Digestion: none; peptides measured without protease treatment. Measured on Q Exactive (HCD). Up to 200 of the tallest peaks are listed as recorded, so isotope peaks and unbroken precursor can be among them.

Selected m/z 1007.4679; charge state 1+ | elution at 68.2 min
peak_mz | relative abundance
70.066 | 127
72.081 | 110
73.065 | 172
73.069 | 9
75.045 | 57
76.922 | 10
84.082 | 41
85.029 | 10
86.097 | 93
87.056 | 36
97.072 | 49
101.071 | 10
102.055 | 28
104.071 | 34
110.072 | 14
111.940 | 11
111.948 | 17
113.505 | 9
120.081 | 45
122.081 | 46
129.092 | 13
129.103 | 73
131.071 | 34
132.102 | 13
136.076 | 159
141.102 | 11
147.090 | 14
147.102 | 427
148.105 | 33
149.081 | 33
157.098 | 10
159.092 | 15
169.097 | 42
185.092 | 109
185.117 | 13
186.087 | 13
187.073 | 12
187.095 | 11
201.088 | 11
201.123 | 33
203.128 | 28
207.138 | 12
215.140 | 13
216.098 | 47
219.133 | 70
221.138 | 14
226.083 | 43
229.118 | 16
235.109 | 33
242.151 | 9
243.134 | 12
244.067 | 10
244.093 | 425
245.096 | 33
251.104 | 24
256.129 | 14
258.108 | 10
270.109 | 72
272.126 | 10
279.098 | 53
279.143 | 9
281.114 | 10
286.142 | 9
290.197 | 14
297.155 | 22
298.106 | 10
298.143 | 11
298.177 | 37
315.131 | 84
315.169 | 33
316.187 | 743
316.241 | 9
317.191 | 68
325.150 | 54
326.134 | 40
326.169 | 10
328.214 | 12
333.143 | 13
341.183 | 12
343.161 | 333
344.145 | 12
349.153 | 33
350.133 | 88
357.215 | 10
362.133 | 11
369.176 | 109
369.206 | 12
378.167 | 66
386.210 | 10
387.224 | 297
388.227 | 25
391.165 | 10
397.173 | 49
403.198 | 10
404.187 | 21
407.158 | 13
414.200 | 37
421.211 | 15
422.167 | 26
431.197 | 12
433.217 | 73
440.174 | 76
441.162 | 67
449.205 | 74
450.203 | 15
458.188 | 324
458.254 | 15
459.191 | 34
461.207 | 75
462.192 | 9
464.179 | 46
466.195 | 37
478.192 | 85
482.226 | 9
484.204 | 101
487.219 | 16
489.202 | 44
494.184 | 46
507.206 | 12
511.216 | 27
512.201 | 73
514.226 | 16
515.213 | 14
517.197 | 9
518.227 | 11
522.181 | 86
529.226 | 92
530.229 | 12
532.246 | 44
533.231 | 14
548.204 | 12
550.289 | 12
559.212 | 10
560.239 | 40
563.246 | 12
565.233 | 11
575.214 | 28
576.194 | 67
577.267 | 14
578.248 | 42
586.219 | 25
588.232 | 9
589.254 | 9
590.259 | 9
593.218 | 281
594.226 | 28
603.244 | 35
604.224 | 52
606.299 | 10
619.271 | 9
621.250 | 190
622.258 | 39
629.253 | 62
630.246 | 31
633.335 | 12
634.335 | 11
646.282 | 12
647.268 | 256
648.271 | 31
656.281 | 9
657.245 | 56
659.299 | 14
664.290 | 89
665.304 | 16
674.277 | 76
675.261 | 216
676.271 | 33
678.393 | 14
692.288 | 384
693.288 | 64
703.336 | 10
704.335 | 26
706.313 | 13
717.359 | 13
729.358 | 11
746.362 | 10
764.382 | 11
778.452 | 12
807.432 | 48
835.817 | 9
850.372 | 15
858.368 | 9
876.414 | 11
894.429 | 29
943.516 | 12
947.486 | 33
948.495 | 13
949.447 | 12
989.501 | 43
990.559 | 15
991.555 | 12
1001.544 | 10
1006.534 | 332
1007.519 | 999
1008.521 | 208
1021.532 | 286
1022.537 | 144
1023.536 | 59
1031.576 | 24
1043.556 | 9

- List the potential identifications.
  * NEVDYAPSL (confident)

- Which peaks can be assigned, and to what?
  316.187 [y3], 244.093 [b2], 692.288 [b6], 343.161 [b3], 458.188 [b4], 387.224 [y4], 675.261 [b6-NH3], 621.250 [b5], 136.076 [imm Y], 70.066 [imm P], 72.081 [imm V], 185.092 [int(PS)], 86.097 [imm L/I], 664.290 [a6], 350.133 [int(DYA)], 440.174 [b4-H2O], 674.277 [b6-H2O], 449.205 [int(VDYA)], 219.133 [y2], 317.191 [y3 isotope], 441.162 [b4-NH3], 378.167 [int(VDY)], 693.288 [b6 isotope], 279.098 [int(DY)], 604.224 [b5-NH3], 216.098 [a2], 169.097 [int(AP)], 326.134 [int(EVD-H2O)], 622.258 [b5 isotope], 298.177 [y3-H2O], 87.056 [a1], 603.244 [b5-H2O], 459.191 [b4 isotope], 201.123 [y2-H2O], 245.096 [b2 isotope], 235.109 [int(YA)], 315.169 [a3], 102.055 [imm E], 388.227 [y4 isotope], 251.104 [int(DY-CO)], 229.118 [int(EV)], 256.129 [int(APS)], 132.102 [y1], 344.145 [int(EVD)], 550.289 [y5], 507.206 [int(EVDY)], 141.102 [int(AP-CO)], 764.382 [y7], 157.098 [int(PS-CO)], 858.368 [b8-H2O]